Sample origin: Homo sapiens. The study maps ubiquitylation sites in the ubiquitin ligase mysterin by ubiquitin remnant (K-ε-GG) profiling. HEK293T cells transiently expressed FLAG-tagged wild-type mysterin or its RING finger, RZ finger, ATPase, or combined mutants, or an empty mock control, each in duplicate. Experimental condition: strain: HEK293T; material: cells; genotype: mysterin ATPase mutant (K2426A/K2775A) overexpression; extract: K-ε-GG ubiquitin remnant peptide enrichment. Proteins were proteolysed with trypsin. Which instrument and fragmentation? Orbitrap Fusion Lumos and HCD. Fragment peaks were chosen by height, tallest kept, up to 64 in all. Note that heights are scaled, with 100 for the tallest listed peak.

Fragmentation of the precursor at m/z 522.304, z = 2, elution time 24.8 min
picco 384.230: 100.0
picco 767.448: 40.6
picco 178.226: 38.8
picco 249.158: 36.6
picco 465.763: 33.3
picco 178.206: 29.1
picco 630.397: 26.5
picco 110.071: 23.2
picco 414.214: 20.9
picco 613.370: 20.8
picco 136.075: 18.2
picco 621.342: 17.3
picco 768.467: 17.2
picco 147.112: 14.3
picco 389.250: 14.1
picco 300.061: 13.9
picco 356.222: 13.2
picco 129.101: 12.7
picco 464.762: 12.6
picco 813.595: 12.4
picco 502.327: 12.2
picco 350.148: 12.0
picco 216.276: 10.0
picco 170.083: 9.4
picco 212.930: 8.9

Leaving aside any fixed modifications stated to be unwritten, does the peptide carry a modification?
Yes; a diglycine remnant of ubiquitin on K6.

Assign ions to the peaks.
147.112 y1 +K, 389.250 y2 +K(+114.04), 502.327 y3 +L, 630.397 y4 +Q, 767.448 y5 +H, 384.230 y5++, 465.763 y6++ +Y, 414.214 b3 +IYH, 129.101 y1-H2O, 613.370 y4-NH3, 249.158 a2, 621.342 int(HQLK(+114.04)), 110.071 immonium H, 136.075 immonium Y

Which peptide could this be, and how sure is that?
IYHQLK(+114.04)K
Estimated probability: 0.98

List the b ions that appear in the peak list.
b3.

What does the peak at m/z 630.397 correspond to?
m/z 630.397 is identified as y4, representing the last 4 residues (QLKK), charge 1+.